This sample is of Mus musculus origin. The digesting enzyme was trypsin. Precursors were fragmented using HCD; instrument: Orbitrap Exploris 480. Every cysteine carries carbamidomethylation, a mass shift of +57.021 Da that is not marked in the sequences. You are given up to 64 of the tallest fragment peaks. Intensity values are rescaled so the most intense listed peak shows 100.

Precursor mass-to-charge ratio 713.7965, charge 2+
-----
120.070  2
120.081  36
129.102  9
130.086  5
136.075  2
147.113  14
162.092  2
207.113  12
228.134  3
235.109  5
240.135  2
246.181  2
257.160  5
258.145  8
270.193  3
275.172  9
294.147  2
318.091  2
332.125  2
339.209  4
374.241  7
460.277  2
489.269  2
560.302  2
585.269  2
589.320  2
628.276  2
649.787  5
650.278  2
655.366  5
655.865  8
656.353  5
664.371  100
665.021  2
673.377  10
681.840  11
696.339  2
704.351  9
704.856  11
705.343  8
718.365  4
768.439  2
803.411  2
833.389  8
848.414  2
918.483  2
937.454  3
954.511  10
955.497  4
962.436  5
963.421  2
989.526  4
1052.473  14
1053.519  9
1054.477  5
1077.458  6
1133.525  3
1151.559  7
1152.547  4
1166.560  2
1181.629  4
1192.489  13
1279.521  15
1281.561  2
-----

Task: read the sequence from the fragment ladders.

Taking the precursor at m/z 713.7965 with its charge of 2+, we get a neutral mass of 1425.578 Da.

y series, C-terminal residue first, counted from water plus a proton (19.018):
y1 147.113: +128.095 = K
y2 246.181: +99.068 = V
y4 460.277: +214.096 = a gap that could be D + V
y5 589.320: +129.043 = E
y6 718.365: +129.045 = E
y7 833.389: +115.024 = D
y8 962.436: +129.047 = E
y9 1077.458: +115.022 = D
y10 1192.489: +115.031 = D
y11 1279.521: +87.032 = S
Mass difference, last y ion to MH+: 147.06 = F

From these steps alone: FSDDEDEE<gap 214.096>VK.

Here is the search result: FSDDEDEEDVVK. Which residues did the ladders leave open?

214.096 = DV (calculated 214.095)
Whole peptide: calculated 1425.578 Da, measured 1425.578.

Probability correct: 99%
Fragment assignments: 120.08 = imm F, 129.10 = y_1-H2O, 130.09 = y_1-NH3, 147.11 = y_1, 207.11 = a_2, 235.11 = b_2, 246.18 = y_2, 318.09 = int(SDD), 332.13 = b_3-H2O, 460.28 = y_4, 589.32 = y_5, 718.37 = y_6, 833.39 = y_7, 962.44 = y_8, 1077.46 = y_9, 1192.49 = y_10, 1279.52 = y_11